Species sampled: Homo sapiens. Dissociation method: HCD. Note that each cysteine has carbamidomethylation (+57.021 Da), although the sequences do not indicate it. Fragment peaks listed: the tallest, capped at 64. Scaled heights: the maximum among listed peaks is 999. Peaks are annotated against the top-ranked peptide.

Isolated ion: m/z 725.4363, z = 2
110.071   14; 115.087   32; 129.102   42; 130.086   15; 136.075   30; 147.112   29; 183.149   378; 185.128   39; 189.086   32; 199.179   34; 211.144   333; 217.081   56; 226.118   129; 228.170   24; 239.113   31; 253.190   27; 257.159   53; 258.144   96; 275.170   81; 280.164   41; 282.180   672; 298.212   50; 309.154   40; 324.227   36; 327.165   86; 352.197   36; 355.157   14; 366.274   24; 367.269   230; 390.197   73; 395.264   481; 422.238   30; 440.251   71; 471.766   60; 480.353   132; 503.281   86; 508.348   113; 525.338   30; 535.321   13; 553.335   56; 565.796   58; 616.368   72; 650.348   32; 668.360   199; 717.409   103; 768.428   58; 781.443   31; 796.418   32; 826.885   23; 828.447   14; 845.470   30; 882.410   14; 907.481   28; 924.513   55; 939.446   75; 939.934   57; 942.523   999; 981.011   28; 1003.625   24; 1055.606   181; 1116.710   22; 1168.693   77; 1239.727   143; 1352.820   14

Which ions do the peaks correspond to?
147.112: y1, 275.170: y2, 390.197: y3, 503.281: y4, 616.368: y5, 717.409: y6, 845.470: y7, 942.523: y8, 471.766: y8²⁺, 1055.606: y9, 1168.693: y10, 1239.727: y11, 1352.820: y12, 211.144: b2, 282.180: b3, 395.264: b4, 508.348: b5, 129.102: y1-H2O, 130.086: y1-NH3, 257.159: y2-H2O, 258.144: y2-NH3, 828.447: y7-NH3, 924.513: y8-H2O, 183.149: a2, 367.269: a4, 480.353: a5, 185.128: internal LA, 226.118: internal PQ, 298.212: internal LAL, 309.154: internal PQT-H2O, 324.227: internal LLP, 327.165: internal PQT, 440.251: internal LPQT, 553.335: internal PQTLL, 668.360: internal PQTLLD

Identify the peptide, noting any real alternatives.
PLALLPQTLLDQK
Probability: 99%
Other contenders: none

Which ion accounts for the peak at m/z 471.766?
The identity of the m/z 471.766 peak is y8²⁺: the last 8 residues (PQTLLDQK), charge 2+.

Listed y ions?
y1, y2, y3, y4, y5, y6, y7, y8, y9, y10, y11 and y12.

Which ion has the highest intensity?
The signal at m/z 942.523 corresponds to y8, namely the last 8 residues (PQTLLDQK), charge 1+.